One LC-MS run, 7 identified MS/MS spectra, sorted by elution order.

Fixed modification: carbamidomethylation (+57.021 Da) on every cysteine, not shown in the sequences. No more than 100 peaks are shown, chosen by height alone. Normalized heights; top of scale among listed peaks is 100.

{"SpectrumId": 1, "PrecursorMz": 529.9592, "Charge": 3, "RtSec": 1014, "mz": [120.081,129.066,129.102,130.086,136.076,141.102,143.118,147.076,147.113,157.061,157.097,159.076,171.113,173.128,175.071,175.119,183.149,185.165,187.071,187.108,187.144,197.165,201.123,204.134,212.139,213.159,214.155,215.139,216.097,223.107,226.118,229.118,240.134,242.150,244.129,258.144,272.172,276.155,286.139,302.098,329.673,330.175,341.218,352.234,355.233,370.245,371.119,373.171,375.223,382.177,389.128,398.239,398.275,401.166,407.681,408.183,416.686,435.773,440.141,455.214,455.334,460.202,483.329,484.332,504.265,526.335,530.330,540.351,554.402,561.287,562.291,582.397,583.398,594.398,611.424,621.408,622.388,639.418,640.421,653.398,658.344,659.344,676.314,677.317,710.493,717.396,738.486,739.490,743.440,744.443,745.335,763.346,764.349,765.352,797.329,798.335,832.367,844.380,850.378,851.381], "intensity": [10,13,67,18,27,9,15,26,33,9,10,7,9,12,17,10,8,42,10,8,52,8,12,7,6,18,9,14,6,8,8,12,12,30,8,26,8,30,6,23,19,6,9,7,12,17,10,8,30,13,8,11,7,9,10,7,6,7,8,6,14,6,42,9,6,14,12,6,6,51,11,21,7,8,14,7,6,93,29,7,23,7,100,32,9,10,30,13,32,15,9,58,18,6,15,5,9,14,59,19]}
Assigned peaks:
129.102 y1-H2O
130.086 y1-NH3
147.076 int SS-CO
147.113 y1
157.061 int SS-H2O
157.097 int VG
159.076 int GE-CO
175.071 int SS
185.165 int IV-CO
187.071 int GE
187.108 int VS
201.123 int EV-CO
213.159 int IV
214.155 int LQ-CO
226.118 int GVS-H2O
229.118 int EV
242.150 int LQ
244.129 int GVS
258.144 y2-H2O
276.155 y2
286.139 int GEV
302.098 int DGE
341.218 int QIV
352.234 b3-H2O
355.233 int LQI
370.245 b3
373.171 y7-H2O^2
375.223 y3
382.177 y7^2
389.128 int SDGE
398.239 int QIVG
401.166 int DGEV
416.686 y8-H2O^2
455.334 a4
483.329 b4
484.332 b4 isotope
504.265 y4
554.402 a5
561.287 y5
562.291 y5 isotope
582.397 b5
583.398 b5 isotope
611.424 a6
621.408 b6-H2O
622.388 b6-NH3
639.418 b6
640.421 b6 isotope
676.314 y6
677.317 y6 isotope
710.493 a7
738.486 b7
739.490 b7 isotope
745.335 y7-H2O
763.346 y7
764.349 y7 isotope
765.352 y7 2nd isotope
832.367 y8-H2O
850.378 y8
851.381 y8 isotope
Peptide matches:
1. KLQIVGVSSDGEVEK (confident, 99%)
Modifications: none | Formula: C68H118N18O25 | Organism: Coprothermobacter proteolyticus

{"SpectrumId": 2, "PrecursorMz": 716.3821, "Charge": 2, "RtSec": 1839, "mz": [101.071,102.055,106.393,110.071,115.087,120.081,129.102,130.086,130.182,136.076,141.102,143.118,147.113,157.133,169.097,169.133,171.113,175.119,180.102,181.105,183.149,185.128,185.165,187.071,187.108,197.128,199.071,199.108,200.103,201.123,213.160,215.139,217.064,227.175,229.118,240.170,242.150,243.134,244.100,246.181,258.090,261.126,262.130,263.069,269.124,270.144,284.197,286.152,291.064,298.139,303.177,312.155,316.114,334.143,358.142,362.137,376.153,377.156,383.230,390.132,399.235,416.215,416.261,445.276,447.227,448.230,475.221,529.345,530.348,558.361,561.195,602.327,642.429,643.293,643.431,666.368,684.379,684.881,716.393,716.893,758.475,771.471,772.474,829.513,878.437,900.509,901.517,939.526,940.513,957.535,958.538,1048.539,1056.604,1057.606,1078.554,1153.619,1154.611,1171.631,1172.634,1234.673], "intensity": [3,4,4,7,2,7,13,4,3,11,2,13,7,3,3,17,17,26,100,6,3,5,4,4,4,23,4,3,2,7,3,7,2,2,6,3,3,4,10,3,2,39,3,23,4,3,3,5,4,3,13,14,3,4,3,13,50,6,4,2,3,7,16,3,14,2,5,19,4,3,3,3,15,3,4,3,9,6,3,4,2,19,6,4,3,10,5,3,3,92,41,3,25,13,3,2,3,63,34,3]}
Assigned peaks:
101.071 imm(Q)
102.055 imm(E)
175.119 y1
187.071 int GE
197.128 b2-CH4SO
215.139 int EI-CO
227.175 int IL
242.150 int LQ
243.134 int EI
261.126 b2
262.130 b2 isotope
263.069 int M(+15.99)D
286.152 y2-NH3
303.177 y2
312.155 b3-CH4SO
316.114 int GEE
358.142 b3-H2O
362.137 int M(+15.99)DV
376.153 b3
377.156 b3 isotope
399.235 y3-NH3
416.261 y3
447.227 a4
448.230 a4 isotope
475.221 b4
529.345 y4
530.348 y4 isotope
642.429 y5
643.431 y5 isotope
684.379 precursor-CH4SO^2
684.881 precursor-CH4SO^2 isotope
771.471 y6
772.474 y6 isotope
900.509 y7
901.517 y7 isotope
939.526 y8-H2O
940.513 y8-NH3
957.535 y8
958.538 y8 isotope
1056.604 y9
1057.606 y9 isotope
1153.619 y10-H2O
1154.611 y10-NH3
1171.631 y10
1172.634 y10 isotope
Peptide matches:
1. LM(+15.99)DVGEEILLQR (confident, 99%)
Modifications: oxidation on M2 | Formula: C61H106N16O21S | Organism: Coprothermobacter proteolyticus
Likely co-fragmented peptide: TPGNYAASLIAQVK, charge 2, m/z 716.89; its peaks: y1 147.113, b2 199.108, y2 246.181, y4 445.276, y5 558.361, y7 758.475, y8 829.513, y12 1234.673

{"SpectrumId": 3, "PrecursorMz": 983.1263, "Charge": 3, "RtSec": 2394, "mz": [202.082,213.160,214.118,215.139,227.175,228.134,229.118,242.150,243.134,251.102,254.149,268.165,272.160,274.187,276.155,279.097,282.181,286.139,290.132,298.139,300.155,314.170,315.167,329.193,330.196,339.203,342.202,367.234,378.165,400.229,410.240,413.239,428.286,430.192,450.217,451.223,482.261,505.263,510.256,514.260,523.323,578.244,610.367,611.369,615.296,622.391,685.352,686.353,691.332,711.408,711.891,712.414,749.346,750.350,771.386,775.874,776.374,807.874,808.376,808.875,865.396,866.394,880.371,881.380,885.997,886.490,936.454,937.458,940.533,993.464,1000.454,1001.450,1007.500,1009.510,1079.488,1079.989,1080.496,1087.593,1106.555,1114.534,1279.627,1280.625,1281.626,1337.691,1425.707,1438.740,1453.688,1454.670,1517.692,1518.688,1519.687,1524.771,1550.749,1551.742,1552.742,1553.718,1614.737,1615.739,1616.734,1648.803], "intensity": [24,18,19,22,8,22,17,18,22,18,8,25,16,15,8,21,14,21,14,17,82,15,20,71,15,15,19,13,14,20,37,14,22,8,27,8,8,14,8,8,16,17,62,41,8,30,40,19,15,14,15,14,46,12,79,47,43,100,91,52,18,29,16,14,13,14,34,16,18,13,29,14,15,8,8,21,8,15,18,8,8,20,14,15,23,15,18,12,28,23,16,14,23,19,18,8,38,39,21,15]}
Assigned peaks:
228.134 int IGG
272.160 a3
276.155 y2
300.155 b3
315.167 int NSL
342.202 int IID
378.165 int DYV
413.239 b4
430.192 int NSLD
505.263 y5
510.256 b5-H2O
615.296 int PPCFI
685.352 y7-CH4SO
686.353 y7-CH4SO isotope
691.332 b6
749.346 y7
750.350 y7 isotope
775.874 y15-CH4SO^2
776.374 y15-CH4SO^2 isotope
807.874 y15^2
808.376 y15^2 isotope
808.875 y15^2 2nd isotope
936.454 y10-CH4SO
937.458 y10-CH4SO isotope
1000.454 y10
1001.450 y10 isotope
1079.488 y20^2
1453.688 y14-CH4SO
1517.692 y14
1518.688 y14 isotope
1519.687 y14 2nd isotope
1550.749 y15-CH4SO
1551.742 y15-CH4SO isotope
1552.742 y15-CH4SO 2nd isotope
1614.737 y15
1615.739 y15 isotope
1616.734 y15 2nd isotope
Peptide matches:
1. GEIIDYVNSLDNPPCFIGGHPM(+15.99)AGTEK (fairly confident, 90%)
Modifications: oxidation on M22 | Formula: C128H195N33O43S2 | Organism: Acetivibrio thermocellus

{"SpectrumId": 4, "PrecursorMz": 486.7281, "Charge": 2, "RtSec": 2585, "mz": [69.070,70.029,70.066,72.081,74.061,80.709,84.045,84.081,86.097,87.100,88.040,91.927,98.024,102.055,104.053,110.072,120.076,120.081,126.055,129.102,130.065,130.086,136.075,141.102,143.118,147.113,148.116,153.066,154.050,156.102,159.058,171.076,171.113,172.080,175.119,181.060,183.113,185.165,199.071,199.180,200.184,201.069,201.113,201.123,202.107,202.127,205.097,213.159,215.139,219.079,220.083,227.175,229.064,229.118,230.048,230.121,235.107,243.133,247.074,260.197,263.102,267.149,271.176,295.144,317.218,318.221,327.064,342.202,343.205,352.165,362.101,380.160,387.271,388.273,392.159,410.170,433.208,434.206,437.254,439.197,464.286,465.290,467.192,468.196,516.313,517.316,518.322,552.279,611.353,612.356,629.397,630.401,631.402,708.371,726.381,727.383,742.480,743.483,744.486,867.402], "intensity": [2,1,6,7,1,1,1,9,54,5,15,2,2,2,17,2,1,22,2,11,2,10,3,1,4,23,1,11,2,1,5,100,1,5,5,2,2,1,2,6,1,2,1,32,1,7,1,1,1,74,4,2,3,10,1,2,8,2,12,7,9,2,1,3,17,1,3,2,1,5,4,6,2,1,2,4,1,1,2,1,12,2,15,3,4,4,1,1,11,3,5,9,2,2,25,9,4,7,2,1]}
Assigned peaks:
84.081 imm(K-NH3)
86.097 imm(L/I)
87.100 imm(L/I) isotope
88.040 a1
104.053 imm(M)
120.081 imm(F)
129.102 y1-H2O
130.086 y1-NH3
143.118 int GI-CO
147.113 y1
148.116 y1 isotope
171.113 int GI
205.097 int FG
219.079 a2
220.083 a2 isotope
229.064 b2-H2O
235.107 int DF-CO
247.074 b2
260.197 y2
263.102 int DF
267.149 int FF-CO
295.144 int FF
317.218 y3
318.221 y3 isotope
352.165 int FFG
362.101 b3
410.170 int DFF
464.286 y4
465.290 y4 isotope
467.192 int DFFG
468.196 int DFFG isotope
611.353 y5
612.356 y5 isotope
708.371 y6-H2O
726.381 y6
727.383 y6 isotope
Peptide matches:
1. DMDFFGIK (confident, 99%)
Modifications: none | Formula: C45H65N9O13S | Organism: Acetivibrio thermocellus

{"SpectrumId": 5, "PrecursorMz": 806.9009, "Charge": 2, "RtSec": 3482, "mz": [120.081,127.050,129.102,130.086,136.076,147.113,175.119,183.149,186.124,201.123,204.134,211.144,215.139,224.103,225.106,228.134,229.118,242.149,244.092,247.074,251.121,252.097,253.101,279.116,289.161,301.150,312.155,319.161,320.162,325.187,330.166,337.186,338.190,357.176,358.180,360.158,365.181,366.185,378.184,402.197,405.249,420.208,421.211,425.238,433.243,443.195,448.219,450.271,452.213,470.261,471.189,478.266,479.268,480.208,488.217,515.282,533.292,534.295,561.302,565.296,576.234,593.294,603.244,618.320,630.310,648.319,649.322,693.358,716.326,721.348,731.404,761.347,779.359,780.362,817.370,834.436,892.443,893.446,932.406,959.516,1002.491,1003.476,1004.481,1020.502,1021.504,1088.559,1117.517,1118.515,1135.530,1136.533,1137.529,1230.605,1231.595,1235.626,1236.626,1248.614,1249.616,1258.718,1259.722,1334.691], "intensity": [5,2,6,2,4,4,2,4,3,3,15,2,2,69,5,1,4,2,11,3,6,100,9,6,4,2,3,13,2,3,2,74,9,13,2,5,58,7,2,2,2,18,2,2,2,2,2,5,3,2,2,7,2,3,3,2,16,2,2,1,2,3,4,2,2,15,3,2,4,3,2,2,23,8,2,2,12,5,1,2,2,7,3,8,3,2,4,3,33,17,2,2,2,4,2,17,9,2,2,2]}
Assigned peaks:
120.081 imm(F)
175.119 y1
251.121 a2
279.116 b2
289.161 y2
378.184 b3
618.320 y5
731.404 y6
959.516 y8
1088.559 y9
1235.626 y10
1236.626 y10 isotope
1334.691 y11
Peptide matches:
1. MFVFEDILTLDNR (fairly confident, 90%)
Modifications: none | Formula: C73H113N17O22S | Organism: Acetivibrio thermocellus

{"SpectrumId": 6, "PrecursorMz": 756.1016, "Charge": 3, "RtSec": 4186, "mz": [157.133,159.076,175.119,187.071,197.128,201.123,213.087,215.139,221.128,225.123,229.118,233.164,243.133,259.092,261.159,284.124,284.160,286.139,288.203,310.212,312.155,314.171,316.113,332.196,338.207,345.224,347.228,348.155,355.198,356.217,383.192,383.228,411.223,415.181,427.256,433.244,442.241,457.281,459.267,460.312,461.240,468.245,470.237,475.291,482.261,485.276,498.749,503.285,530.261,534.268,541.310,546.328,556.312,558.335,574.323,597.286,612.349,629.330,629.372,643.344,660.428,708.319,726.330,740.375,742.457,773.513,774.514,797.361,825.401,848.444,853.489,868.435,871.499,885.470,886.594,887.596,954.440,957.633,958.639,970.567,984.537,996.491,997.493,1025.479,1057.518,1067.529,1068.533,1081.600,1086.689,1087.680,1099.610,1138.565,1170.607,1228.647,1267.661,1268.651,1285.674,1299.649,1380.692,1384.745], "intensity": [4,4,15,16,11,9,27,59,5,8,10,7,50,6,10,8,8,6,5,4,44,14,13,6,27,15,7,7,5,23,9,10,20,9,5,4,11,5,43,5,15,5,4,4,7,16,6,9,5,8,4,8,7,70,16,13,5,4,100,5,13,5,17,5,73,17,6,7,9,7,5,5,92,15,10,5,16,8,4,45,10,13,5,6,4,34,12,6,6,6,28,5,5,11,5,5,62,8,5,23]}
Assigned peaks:
347.228 y3
460.312 y4
470.237 b10^2
498.749 b11^2
534.268 b12^2
660.428 y6
740.375 b7
773.513 y7
774.514 y7 isotope
868.435 b9
886.594 y8
887.596 y8 isotope
957.633 y9
958.639 y9 isotope
996.491 b11
997.493 b11 isotope
1067.529 b12
1068.533 b12 isotope
1380.692 b15
Peptide matches:
1. SMTGHLLGAAGAIEAIITVLSIK (fairly confident, 90%)
Modifications: none | Formula: C101H176N26O30S | Organism: Acetivibrio thermocellus
Likely co-fragmented peptide: EILFAPDVVGEEVELAVNGLR, charge 3, m/z 757.08; its peaks: y1 175.119, b2 243.133, y2 288.203, y3 345.224, b3 356.217, y4 459.267, b4 503.285, y5 558.335, b5 574.323, y6 629.372, y7 742.457, y8 871.499, b8 885.470, y9 970.567, b9 984.537, y10 1099.610, b11 1170.607, y11 1228.647, y12 1285.674, b12 1299.649, y13 1384.745

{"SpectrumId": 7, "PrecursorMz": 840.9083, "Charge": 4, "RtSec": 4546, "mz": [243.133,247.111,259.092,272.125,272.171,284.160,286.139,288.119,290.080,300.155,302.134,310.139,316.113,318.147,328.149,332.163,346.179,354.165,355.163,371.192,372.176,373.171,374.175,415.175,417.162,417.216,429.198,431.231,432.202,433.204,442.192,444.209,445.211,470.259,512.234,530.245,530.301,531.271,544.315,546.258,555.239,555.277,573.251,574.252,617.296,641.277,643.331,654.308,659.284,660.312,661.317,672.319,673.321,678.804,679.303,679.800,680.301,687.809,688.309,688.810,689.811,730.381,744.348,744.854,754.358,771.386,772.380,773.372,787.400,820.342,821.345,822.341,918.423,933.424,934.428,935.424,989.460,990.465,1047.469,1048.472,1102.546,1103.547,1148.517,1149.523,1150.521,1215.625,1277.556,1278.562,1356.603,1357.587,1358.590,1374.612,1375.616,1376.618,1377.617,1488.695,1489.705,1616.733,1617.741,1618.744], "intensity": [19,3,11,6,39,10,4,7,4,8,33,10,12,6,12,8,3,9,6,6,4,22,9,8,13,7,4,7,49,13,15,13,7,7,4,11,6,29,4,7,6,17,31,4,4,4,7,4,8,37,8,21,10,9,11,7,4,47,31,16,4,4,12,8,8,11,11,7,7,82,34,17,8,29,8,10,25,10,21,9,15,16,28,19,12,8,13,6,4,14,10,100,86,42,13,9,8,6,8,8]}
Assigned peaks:
243.133 int EI
247.111 int VM(+15.99)
259.092 int EE
272.125 int AAE
272.171 y2
286.139 int DVA
288.119 int TGE
290.080 int CE
300.155 int AEV
302.134 b3
310.139 int PET-H2O
316.113 int GEE
318.147 int VM(+15.99)A
328.149 int PET
332.163 int M(+15.99)AL
346.179 int VVM(+15.99)
354.165 int EEI-H2O
355.163 b4-H2O
371.192 int VAAE
372.176 int EEI
373.171 b4
374.175 b4 isotope
415.175 y3-NH3
417.162 int TGEE
417.216 int VVM(+15.99)A
429.198 int GEEI
431.231 int VM(+15.99)AL
432.202 y3
433.204 y3 isotope
442.192 int PETN
444.209 b5
445.211 b5 isotope
531.271 y4
555.239 b6-H2O
555.277 int PETNL
573.251 b6
574.252 b6 isotope
654.308 b7-H2O
660.312 y5
661.317 y5 isotope
672.319 b7
673.321 b7 isotope
678.804 y11-H2O^2
679.303 y11-H2O^2 isotope
679.800 y11-H2O^2 2nd isotope
680.301 y11-H2O^2 3rd isotope
687.809 y11^2
688.309 y11^2 isotope
688.810 y11^2 2nd isotope
744.348 y12^2
744.854 y12^2 isotope
771.386 b8
820.342 y6
821.345 y6 isotope
822.341 y6 2nd isotope
918.423 b9
933.424 y7
934.428 y7 isotope
989.460 b10
990.465 b10 isotope
1047.469 y8
1048.472 y8 isotope
1102.546 b11
1103.547 b11 isotope
1148.517 y9
1149.523 y9 isotope
1150.521 y9 2nd isotope
1215.625 b12
1277.556 y10
1278.562 y10 isotope
1356.603 y11-H2O
1357.587 y11-NH3
1358.590 y11-NH3 isotope
1374.612 y11
1375.616 y11 isotope
1376.618 y11 2nd isotope
1377.617 y11 3rd isotope
1616.733 y13
1617.741 y13 isotope
1618.744 y13 2nd isotope
Peptide matches:
1. SDVAAEVVM(+15.99)ALLTGEEIELPETNLCEVCPR (confident, 99%)
Modifications: oxidation on M9 | Formula: C141H234N36O52S3 | Organism: Methanothermobacter thermautotrophicus

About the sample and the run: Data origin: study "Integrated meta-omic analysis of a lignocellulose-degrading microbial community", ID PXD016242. Experimental condition: organism: SEM1b microbial consortium (Ruminiclostridium thermocellum, Coprothermobacter proteolyticus, Methanothermobacter thermautotrophicus and others); material: cells from culture; medium: spruce cellulose medium; time: 13 h. Protease: trypsin. The spectra come from Q Exactive, and fragmentation was by HCD.